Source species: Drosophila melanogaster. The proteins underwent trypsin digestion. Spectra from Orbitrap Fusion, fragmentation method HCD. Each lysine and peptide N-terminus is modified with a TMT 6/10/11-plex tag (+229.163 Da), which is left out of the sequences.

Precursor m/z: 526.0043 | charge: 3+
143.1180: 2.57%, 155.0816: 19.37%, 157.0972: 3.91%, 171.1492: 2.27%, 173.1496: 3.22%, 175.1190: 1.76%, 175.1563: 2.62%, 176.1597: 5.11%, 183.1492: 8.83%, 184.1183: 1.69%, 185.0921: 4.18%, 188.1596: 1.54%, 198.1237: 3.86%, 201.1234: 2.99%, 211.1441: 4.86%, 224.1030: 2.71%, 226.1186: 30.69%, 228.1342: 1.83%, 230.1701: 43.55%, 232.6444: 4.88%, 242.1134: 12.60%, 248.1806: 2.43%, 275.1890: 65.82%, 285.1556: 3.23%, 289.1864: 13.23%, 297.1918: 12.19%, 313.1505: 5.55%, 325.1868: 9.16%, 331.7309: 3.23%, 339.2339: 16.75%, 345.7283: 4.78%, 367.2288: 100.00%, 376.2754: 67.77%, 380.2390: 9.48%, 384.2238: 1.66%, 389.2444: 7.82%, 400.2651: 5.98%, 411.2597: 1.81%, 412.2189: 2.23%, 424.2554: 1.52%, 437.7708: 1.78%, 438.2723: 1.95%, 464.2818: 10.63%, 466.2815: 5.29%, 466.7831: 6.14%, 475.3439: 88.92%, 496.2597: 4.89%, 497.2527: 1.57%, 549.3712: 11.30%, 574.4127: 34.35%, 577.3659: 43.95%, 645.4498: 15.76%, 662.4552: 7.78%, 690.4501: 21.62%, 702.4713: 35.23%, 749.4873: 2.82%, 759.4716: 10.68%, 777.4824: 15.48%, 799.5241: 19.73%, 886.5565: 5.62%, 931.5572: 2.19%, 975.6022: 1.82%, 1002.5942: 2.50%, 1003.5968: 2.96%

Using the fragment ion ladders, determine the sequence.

The precursor ion (m/z 526.0043, charge 3+) has a neutral mass of 1574.991 Da.

Start at 19.018 (water plus a proton) and follow the y series from the C-terminus:
y1 376.2754: +357.2576 = K(+229.16)
y2 475.3439: +99.0685 = V
y3 574.4127: +99.0688 = V
y4 645.4498: +71.0371 = A
y5 702.4713: +57.0215 = G
y6 799.5241: +97.0528 = P
y7 886.5565: +87.0324 = S
Subtracting the last y ion from MH+: 689.44 = tentatively C + K(+229.16), after taking off the terminal +229.16, order unknown

Here is the b series, read from the N-terminus and starting from a proton (1.007):
b1 367.2288: +366.2215 = H with the terminal +229.16
b2 464.2818: +97.0530 = P
b3 577.3659: +113.0841 = L/I
b4 690.4501: +113.0842 = L/I
b5 777.4824: +87.0323 = S
b7 931.5572: +154.0748 = tentatively G + P, order unknown
b8 1002.5942: +71.0370 = A
Beyond the last b ion, up to the whole peptide (MH+, less water): 555.39 = an unread stretch

So the match is HPLISPGAVVK, and its mass works out to 1574.991 Da. Caveat: nothing in these steps tells L from I.

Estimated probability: 0.99
Annotated peaks: 376.2754 [y1], 475.3439 [y2], 574.4127 [y3], 645.4498 [y4], 702.4713 [y5], 799.5241 [y6], 400.2651 [y6 2+], 886.5565 [y7], 367.2288 [b1], 184.1183 [b1 2+], 464.2818 [b2], 232.6444 [b2 2+], 577.3659 [b3], 289.1864 [b3 2+], 690.4501 [b4], 345.7283 [b4 2+], 777.4824 [b5], 389.2444 [b5 2+], 437.7708 [b6 2+], 931.5572 [b7], 466.2815 [b7 2+], 1002.5942 [b8], 759.4716 [b5-H2O], 380.2390 [b5-H2O 2+], 339.2339 [a1], 549.3712 [a3], 662.4552 [a4], 749.4873 [a5], 155.0816 [internal-PG], 157.0972 [internal-SP-CO], 183.1492 [internal-PL-CO], 185.0921 [internal-SP], 201.1234 [internal-IS], 211.1441 [internal-PL], 224.1030 [internal-SPG-H2O], 226.1186 [internal-PGA], 228.1342 [internal-GAV], 242.1134 [internal-SPG], 313.1505 [internal-SPGA], 325.1868 [internal-PGAV], 411.2597 [internal-PLIS], 424.2554 [internal-PGAVV], 230.1701 [whole tag], 438.2723 [b6 2+ isotope], 466.7831 [b7 2+ isotope], 1003.5968 [b8 isotope]